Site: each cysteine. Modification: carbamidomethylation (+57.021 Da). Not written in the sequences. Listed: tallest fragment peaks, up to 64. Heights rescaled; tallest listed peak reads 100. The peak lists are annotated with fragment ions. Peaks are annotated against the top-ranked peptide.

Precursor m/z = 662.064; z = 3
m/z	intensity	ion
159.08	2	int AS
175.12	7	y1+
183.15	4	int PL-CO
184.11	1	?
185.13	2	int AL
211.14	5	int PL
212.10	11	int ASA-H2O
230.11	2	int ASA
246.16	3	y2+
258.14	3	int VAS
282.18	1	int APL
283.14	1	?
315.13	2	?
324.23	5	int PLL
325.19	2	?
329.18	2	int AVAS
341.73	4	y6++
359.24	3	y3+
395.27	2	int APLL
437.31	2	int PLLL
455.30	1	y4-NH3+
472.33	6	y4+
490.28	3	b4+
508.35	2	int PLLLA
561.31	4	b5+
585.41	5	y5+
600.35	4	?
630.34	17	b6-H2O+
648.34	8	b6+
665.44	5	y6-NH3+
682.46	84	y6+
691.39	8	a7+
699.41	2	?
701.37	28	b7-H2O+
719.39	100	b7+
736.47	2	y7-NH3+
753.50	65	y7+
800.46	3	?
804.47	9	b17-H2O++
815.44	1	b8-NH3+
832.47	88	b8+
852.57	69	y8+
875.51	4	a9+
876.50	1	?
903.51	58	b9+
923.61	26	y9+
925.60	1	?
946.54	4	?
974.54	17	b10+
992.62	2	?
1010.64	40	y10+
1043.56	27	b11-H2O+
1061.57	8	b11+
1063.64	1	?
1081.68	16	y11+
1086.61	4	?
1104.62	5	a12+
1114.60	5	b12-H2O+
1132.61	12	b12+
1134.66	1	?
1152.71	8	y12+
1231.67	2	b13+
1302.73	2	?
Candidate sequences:
1. RYAVASALAASAVAPLLLAR	secure
Monoisotopic mass: 1983.1629 Da
Bonds covered: 16 of 19
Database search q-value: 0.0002
Residues whose order the peaks leave open: R1-V4

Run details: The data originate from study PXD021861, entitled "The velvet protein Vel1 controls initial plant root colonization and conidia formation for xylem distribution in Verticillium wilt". organism=Verticillium dahliae JR2. Sample conditions: strain: JR2; material: mycelium; medium: potato dextrose medium; time: 72 h growth; extract: GFP-Trap affinity pull-down. Proteolysis was carried out with trypsin. The measurements were made on Q Exactive HF. The peak lists were processed by MaxQuant, which moves fragments of known charge to their 1+ m/z.